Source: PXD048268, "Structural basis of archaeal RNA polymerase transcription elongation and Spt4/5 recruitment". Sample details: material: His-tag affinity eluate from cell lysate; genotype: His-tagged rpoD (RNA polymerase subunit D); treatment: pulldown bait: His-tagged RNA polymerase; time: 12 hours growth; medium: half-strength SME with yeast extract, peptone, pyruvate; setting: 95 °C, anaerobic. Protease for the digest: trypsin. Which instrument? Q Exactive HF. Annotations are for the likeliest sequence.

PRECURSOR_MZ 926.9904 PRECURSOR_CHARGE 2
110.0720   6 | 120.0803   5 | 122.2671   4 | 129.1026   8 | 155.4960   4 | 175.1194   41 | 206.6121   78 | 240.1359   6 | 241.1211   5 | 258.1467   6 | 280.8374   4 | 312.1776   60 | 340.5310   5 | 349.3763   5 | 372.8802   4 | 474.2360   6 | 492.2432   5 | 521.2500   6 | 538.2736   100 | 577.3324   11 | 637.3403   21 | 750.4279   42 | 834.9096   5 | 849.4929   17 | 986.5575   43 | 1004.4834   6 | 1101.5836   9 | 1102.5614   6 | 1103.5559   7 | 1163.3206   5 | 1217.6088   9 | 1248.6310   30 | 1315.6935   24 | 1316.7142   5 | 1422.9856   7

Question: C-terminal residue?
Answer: Arginine, i.e. R.

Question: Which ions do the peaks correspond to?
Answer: [(110.0720, "imm. H"), (120.0803, "imm. F"), (175.1194, "y1"), (240.1359, "b2-H2O"), (241.1211, "b2-NH3"), (258.1467, "b2"), (312.1776, "y2"), (474.2360, "b4-H2O"), (492.2432, "b4"), (521.2500, "y4-NH3"), (538.2736, "y4"), (637.3403, "y5"), (750.4279, "y6"), (849.4929, "y7"), (986.5575, "y8"), (1004.4834, "b8"), (1101.5836, "y9"), (1103.5559, "b9"), (1248.6310, "y10"), (1315.6935, "b11")]

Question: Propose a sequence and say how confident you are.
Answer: KEFSIFDHVLVPEHR
ID confidence: confident
Could also be: none

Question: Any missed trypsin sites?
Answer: 1 altogether: after K1.

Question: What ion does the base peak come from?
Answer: The peak at m/z 538.2736 belongs to y4, i.e. the last 4 residues (PEHR), charge 1+.